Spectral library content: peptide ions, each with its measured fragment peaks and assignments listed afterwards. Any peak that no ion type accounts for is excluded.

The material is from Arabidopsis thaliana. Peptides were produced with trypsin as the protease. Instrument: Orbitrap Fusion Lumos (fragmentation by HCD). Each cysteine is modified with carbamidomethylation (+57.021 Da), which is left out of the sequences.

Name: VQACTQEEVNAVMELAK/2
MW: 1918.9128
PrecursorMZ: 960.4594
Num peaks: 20
200.139 136 a2
211.107 228 b2-NH3
218.149 283 y2
228.134 999 b2
285.155 153 int VNA
299.171 471 b3
331.235 194 y3
460.276 120 y4
591.318 343 y5
690.382 193 y6
761.430 156 y7
875.460 337 y8
974.533 226 y9
1103.557 200 y10
1104.564 212 y10 isotope
1232.613 354 y11
1360.665 135 y12
1361.664 138 y12 isotope
1461.727 202 y13
1692.784 153 y15
Probability: 90%

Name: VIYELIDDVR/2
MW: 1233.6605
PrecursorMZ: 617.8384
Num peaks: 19
136.076 468 immonium Y
175.119 239 y1
185.165 718 a2
199.180 141 int LI-CO
213.160 360 b2
227.176 70 int LI
265.119 128 int YE-CO
274.188 436 y2
293.114 241 int YE
376.223 65 b3
389.216 100 y3
406.200 147 int IYE
504.243 141 y4
505.261 97 b4
730.414 457 y6
841.444 52 y7-H2O
859.459 337 y7
1022.522 999 y8
1135.609 52 y9
Probability: 99%

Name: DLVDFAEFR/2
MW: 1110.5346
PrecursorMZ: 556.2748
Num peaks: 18
120.081 206 immonium F
175.119 96 y1
185.165 52 int LV-CO
187.108 46 int VD-CO
201.088 54 int AE
201.124 999 a2
213.160 36 int LV
215.103 74 int VD
229.119 629 b2
305.162 34 y2-NH3
322.188 164 y2
328.188 67 b3
443.215 31 b4
451.231 76 y3
522.268 185 y4
669.337 381 y5
784.364 798 y6
883.432 452 y7
Probability: 99%

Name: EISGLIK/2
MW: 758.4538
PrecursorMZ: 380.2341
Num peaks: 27
84.045 116 immonium E-H2O
84.081 111 immonium K-NH3
86.097 999 immonium L/I
102.055 112 a1
129.102 257 y1-H2O
130.087 226 y1-NH3
143.118 124 int GL-CO
145.061 51 int SG
147.113 509 y1
171.113 49 int GL
201.124 50 int IS
215.139 502 a2
225.124 124 b2-H2O
242.187 56 y2-H2O
243.135 30 b2
258.145 511 int ISG
259.172 46 y5^2+
260.197 424 y2
312.156 85 b3-H2O
369.178 107 b4-H2O
371.230 72 prec-H2O^2+
373.282 91 y3
387.189 36 b4
430.303 306 y4
499.325 25 y5-H2O
517.335 880 y5
630.420 31 y6
Probability: 99%